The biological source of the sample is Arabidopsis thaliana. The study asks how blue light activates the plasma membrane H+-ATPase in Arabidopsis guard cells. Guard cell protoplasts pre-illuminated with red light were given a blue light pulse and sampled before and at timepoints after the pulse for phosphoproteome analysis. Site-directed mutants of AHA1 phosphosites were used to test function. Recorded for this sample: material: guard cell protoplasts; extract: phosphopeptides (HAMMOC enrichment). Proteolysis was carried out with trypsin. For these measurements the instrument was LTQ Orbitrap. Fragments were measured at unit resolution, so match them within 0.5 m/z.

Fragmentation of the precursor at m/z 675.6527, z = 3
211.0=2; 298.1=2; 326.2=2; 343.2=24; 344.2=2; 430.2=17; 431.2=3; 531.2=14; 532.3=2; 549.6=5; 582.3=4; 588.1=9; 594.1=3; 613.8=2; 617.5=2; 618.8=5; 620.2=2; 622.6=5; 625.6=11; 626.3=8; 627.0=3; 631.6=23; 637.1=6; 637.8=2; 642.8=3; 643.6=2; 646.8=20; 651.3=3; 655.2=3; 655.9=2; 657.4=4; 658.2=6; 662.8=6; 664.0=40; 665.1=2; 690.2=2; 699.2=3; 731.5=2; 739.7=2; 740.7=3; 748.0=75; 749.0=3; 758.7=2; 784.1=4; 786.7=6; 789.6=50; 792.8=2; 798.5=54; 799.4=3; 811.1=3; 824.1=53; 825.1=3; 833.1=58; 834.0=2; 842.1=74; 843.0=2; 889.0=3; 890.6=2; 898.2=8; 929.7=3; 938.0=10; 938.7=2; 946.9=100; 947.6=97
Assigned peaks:
946.9: b17^2
748.0: b13^2
842.1: b15^2
833.1: b15-18^2
798.5: b14^2
789.6: b14-18^2
343.2: y3
631.6: b17^3
430.2: y4
531.2: y5
938.0: b17-18^2
588.1: b16-18^3
626.3: y6-18
898.2: b17-98^2
662.8: b11^2
431.2: y4 iso1
613.8: b11-98^2
532.3: y5 iso1
792.8: b15-98^2
Top candidate: HQPLHS[Phospho]LSSQEGLTSPIN
Probability correct: 0.75
Competing matches: HQPLHSLSS[Phospho]QEGLTSPIN 0.10; HQPLHSLS[Phospho]SQEGLTSPIN 0.05
Same sequence; the site is what is uncertain.